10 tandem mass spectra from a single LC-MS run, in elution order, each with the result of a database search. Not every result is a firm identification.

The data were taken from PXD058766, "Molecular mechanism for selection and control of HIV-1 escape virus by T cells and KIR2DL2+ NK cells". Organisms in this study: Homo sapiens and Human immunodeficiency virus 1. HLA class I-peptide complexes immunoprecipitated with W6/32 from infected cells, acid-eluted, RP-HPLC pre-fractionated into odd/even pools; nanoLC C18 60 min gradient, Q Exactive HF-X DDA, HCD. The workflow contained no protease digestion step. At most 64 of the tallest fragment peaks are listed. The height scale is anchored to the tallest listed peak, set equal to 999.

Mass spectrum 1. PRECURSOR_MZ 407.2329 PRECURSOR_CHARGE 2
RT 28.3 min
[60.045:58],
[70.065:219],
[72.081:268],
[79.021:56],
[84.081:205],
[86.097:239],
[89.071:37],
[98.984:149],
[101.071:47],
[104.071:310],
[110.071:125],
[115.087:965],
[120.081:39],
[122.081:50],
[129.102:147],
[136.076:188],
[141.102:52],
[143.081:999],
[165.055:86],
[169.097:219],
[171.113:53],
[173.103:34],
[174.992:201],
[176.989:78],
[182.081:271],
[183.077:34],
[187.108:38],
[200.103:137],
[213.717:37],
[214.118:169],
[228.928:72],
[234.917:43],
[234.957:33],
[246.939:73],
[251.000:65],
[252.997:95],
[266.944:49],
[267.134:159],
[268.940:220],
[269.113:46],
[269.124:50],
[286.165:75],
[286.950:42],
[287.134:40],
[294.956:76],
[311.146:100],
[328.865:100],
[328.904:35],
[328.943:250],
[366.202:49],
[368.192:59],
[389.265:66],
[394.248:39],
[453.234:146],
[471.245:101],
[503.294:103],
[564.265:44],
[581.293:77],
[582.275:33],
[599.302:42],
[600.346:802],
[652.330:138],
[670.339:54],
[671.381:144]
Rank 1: AAAPARVSA (uncertain, 40%)
Peak labels:
60.045,Imm-S
70.065,Imm-P
72.081,Imm-V
115.087,a2
141.102,int. AP-CO
143.081,b2
169.097,int. AP
187.108,int. VS
214.118,b3
503.294,y5
600.346,y6
671.381,y7

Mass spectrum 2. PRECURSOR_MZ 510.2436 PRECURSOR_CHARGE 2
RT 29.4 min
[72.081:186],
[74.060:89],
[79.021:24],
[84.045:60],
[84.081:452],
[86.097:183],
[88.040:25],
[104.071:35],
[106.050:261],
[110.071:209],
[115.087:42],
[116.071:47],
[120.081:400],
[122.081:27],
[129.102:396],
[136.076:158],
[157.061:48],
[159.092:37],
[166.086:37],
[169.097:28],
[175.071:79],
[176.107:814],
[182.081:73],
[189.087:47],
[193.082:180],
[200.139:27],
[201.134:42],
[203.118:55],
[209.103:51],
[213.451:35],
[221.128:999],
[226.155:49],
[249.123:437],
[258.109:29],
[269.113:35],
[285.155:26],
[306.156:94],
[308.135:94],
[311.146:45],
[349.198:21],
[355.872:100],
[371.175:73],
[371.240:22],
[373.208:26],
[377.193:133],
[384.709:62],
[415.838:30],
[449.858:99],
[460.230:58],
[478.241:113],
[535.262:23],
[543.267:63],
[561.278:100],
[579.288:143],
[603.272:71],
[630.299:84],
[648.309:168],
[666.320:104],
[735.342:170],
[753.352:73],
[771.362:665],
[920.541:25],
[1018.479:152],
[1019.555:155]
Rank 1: FTPAHATTSS (favoured, 65%)
Peak labels:
74.060,Imm-T
88.040,y1-H2O
106.050,y1
110.071,Imm-H
120.081,Imm-F
175.071,y2-H2O
193.082,y2
221.128,a2
249.123,b2
306.156,int. PAH
377.193,int. PAHA
478.241,int. PAHAT
579.288,int. PAHATT
603.272,y6
753.352,y8-H2O
771.362,y8

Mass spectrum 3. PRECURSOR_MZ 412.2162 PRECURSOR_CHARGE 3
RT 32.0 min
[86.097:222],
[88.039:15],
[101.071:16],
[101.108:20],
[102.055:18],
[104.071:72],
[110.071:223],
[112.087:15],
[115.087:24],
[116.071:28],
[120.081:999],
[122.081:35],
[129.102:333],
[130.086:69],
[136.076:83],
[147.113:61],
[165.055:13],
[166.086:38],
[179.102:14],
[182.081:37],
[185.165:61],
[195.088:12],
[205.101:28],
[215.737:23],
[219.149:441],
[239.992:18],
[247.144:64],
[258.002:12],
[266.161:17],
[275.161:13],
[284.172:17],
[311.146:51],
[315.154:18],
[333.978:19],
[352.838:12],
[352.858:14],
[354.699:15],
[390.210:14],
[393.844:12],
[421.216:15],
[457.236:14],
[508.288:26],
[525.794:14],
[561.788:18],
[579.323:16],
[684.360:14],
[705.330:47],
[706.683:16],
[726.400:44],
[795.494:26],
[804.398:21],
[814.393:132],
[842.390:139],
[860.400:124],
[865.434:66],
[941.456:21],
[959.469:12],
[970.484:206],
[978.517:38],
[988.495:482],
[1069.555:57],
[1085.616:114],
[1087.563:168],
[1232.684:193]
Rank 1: FVFDRQTGHK (secure, 98%)
Backbone bonds with an ion: 6 of 9 | Protein's organism: Homo sapiens | Stretches of unproven order: R5-G8
Peak labels:
88.039,Imm-D
101.071,Imm-Q
101.108,Imm-K
110.071,Imm-H
112.087,Imm-R-NH3
120.081,Imm-F
129.102,y1-H2O
130.086,y1-NH3
147.113,y1
195.088,int. GH
219.149,a2
247.144,b2
266.161,y2-H2O
284.172,y2
354.699,y6-H2O++
421.216,y7++
726.400,y6
970.484,y8-H2O
988.495,y8
1069.555,y9-H2O
1087.563,y9

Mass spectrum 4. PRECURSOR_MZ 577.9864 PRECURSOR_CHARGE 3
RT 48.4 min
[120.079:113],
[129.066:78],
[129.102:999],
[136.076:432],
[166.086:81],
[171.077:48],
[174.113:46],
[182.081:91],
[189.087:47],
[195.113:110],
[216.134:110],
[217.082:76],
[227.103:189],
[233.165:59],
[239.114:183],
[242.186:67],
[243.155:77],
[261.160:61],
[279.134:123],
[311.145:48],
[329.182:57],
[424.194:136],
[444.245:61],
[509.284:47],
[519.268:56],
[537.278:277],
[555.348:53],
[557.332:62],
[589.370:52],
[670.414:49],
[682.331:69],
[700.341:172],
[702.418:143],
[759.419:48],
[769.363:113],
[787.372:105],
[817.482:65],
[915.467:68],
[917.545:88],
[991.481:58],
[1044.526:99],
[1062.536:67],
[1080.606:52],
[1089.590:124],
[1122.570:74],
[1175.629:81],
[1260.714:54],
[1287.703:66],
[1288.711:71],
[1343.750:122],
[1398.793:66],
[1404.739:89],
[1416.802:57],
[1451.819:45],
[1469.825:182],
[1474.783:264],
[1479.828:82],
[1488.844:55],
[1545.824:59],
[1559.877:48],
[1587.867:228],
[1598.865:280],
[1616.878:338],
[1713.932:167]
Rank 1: HTGQLYSKFLLKAEP (secure, 99%)
Backbone bonds with an ion: 11 of 14 | Protein's organism: Homo sapiens | Stretches of unproven order: H1-T2, G3-Q4, A13-E14
Peak labels:
120.079,Imm-F
136.076,Imm-Y
216.134,int. SK
227.103,y2-H2O
233.165,int. FL-CO
239.114,b2
242.186,int. LK
261.160,int. FL
329.182,int. KAE
424.194,b4
444.245,y4
509.284,a5
519.268,b5-H2O
537.278,b5
557.332,y5
670.414,y6
682.331,b6-H2O
700.341,b6
769.363,b7-H2O
787.372,b7
817.482,y7
915.467,b8
1044.526,b9-H2O
1062.536,b9
1175.629,b10
1260.714,a11
1288.711,b11
1398.793,b12-H2O
1416.802,b12
1469.825,b13-H2O
1598.865,b14-H2O
1616.878,b14

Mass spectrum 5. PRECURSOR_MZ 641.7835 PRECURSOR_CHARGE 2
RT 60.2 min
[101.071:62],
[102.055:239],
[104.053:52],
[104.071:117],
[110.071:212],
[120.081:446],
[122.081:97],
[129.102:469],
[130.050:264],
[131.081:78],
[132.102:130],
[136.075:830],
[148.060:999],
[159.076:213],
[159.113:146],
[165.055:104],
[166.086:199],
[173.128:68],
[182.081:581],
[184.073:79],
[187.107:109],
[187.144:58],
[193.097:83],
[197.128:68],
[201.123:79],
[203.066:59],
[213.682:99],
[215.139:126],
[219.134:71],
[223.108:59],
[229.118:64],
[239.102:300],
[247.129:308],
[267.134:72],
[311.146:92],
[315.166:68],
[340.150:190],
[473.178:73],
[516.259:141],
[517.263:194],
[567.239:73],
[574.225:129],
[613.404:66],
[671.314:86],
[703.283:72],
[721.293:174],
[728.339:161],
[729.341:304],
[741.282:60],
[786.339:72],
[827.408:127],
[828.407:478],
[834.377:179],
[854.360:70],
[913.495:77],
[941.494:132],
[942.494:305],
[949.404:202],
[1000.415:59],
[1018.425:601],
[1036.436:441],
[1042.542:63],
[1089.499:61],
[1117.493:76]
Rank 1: YDGHTFLDSVE (secure, 99%)
Backbone bonds with an ion: 7 of 10 | Protein's organism: Homo sapiens | Stretches of unproven order: Y1-H4
Peak labels:
102.055,Imm-E
110.071,Imm-H
120.081,Imm-F
130.050,y1-H2O
136.075,Imm-Y
148.060,y1
159.113,int. SV-CO
187.107,int. SV
203.066,int. DS
229.118,y2-H2O
247.129,y2
473.178,b4
574.225,b5
703.283,b6-H2O
721.293,b6
834.377,b7
949.404,b8
1018.425,b9-H2O
1036.436,b9
1117.493,b10-H2O
Another precursor seems to contribute: RIMDPDVITGY, 2+, precursor 640.32. Ions: y1 182.081, y2 239.102, y3 340.150, b4 516.259, b6 728.339, b7 827.408

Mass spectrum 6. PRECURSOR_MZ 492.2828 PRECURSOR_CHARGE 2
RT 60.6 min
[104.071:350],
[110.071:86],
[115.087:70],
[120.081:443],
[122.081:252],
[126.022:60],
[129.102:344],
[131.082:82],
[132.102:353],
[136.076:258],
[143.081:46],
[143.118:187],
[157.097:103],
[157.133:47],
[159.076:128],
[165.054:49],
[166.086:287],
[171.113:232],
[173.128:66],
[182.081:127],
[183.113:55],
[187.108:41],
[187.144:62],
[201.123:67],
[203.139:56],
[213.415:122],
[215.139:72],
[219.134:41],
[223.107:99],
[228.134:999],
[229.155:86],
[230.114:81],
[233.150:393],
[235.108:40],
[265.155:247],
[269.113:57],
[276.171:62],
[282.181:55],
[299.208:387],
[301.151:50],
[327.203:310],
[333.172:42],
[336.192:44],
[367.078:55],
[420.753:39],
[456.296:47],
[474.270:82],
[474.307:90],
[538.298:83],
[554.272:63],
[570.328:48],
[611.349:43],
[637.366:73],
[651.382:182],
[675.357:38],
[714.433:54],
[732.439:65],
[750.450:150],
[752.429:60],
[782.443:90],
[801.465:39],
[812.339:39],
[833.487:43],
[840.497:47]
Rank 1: SAAAIFKIY (favoured, 80%)
Peak labels:
120.081,Imm-F
131.082,a2
136.076,Imm-Y
159.076,b2
182.081,y1
230.114,b3
301.151,b4
570.328,y4

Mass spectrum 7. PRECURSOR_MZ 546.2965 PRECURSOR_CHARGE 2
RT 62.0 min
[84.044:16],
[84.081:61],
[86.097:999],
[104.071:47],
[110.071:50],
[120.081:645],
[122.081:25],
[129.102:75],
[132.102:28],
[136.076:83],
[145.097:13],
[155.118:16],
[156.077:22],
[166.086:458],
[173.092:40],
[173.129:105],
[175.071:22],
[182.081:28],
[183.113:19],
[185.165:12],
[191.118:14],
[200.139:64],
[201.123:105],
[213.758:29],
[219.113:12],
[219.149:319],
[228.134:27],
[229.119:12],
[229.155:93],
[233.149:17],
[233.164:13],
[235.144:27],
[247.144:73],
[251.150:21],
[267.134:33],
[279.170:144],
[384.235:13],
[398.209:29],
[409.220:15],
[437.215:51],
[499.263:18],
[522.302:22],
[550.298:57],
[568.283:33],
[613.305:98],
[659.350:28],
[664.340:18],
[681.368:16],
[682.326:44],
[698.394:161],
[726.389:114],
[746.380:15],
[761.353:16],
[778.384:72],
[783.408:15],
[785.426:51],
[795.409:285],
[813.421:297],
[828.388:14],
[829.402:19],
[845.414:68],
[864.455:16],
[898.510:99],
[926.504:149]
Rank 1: KQNQNLSLF (probable, 85%)
Backbone bonds with an ion: 5 of 8 | Protein's organism: Homo sapiens | Stretches of unproven order: K1-Q4
Peak labels:
84.044,Imm-Q-NH3
84.081,Imm-K-NH3
86.097,Imm-L/I
120.081,Imm-F
166.086,y1
173.129,int. LS-CO
183.113,int. LS-H2O
200.139,int. NL-CO
201.123,int. LS
228.134,int. NL
279.170,y2
398.209,b7-H2O++
499.263,b4
613.305,b5
698.394,a6
726.389,b6
785.426,a7
795.409,b7-H2O
813.421,b7
898.510,a8
926.504,b8

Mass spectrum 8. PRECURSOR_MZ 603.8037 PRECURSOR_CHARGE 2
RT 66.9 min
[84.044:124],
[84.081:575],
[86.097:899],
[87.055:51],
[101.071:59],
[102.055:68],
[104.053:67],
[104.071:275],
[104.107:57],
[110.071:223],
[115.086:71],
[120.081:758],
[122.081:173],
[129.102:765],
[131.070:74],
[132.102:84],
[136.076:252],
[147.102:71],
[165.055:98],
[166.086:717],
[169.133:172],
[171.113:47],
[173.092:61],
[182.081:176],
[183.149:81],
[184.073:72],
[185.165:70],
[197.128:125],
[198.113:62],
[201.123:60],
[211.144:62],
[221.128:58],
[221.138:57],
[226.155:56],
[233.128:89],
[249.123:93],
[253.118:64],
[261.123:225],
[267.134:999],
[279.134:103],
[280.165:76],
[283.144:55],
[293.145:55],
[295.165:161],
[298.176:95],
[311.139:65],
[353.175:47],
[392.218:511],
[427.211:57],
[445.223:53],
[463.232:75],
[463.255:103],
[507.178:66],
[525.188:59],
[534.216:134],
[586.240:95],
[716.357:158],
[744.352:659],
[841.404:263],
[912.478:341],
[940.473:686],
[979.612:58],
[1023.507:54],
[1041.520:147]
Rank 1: not identified

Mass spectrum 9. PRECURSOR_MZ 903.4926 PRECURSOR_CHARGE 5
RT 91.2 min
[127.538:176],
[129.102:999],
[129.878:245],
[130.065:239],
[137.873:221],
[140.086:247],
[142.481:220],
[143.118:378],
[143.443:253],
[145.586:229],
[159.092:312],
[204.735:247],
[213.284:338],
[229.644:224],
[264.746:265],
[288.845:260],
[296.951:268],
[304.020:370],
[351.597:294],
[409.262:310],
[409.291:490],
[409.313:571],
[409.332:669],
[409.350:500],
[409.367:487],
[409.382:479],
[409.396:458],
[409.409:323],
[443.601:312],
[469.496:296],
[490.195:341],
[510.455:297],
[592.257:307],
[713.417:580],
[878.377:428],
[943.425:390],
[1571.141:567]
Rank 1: unassigned

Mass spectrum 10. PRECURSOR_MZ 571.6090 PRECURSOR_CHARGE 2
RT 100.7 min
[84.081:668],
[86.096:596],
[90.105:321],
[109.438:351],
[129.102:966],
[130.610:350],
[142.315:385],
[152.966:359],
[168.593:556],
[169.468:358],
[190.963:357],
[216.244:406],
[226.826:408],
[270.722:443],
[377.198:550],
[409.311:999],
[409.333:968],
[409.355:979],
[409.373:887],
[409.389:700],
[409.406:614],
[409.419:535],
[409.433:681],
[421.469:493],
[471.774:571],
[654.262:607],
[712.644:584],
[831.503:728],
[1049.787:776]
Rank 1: unassigned